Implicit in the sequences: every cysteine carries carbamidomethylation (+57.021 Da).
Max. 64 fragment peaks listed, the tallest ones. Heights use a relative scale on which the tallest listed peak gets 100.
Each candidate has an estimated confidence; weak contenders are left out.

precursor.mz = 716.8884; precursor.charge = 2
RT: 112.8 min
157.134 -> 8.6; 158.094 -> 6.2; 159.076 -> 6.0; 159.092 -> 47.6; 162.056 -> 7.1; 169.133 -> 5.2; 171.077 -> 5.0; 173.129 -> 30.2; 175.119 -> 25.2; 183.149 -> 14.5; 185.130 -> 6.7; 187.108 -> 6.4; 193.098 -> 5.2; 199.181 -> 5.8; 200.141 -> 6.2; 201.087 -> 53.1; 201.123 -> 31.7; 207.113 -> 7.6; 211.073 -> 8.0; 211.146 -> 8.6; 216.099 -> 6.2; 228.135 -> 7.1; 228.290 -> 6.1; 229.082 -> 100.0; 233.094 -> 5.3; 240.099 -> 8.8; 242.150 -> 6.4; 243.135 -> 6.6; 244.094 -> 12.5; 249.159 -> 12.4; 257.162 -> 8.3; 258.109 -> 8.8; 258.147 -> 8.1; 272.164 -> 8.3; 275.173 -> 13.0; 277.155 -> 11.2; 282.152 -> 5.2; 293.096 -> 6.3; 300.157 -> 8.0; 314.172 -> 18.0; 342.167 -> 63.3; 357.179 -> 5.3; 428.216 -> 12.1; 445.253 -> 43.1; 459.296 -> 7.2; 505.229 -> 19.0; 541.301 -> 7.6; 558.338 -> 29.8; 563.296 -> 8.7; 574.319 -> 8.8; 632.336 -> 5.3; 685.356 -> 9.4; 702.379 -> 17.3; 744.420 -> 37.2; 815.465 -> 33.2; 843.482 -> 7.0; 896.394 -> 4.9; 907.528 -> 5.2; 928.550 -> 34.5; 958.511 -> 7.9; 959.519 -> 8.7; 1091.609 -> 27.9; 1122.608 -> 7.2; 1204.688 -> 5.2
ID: (+42.01)-DALYLIQDAIQK
Conf.: probable, 85%
PTMs: acetylation on the N-terminus; Molecular formula: C65H105N15O21; Precursor mass error: +0.9 ppm; Intensity explained: 54%; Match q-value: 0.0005; Measured neutral mass: 1431.762 Da; Residues whose order the peaks leave open: D1-A2, A9-I10, Q11-K12
Identified fragments:
229.082: b2
342.167: b3
201.087: a2
928.550: y8
815.465: y7
1091.609: y9
505.229: b4
314.172: a3
702.379: y6
275.173: y2
244.094: int(QD)
249.159: int(LY-CO)
428.216: int(IQDA)
277.155: int(LY)
685.356: y6-NH3
574.319: y5
157.134: int(AL-CO)
257.162: y2-H2O
258.147: y2-NH3
300.157: int(DAI)
211.073: b2-H2O
459.296: y4
185.130: int(AL)
242.150: int(IQ)
216.099: int(QD-CO)
357.179: int(IQD)
1204.688: y10

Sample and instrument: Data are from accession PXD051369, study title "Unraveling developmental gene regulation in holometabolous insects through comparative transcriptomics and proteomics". Sample origin: Bombyx mori. Sample details: material: whole animal; time: egg, freshly laid (white); stage: egg. Proteolytic enzyme: trypsin. Spectra from Orbitrap Exploris 480, fragmentation method HCD.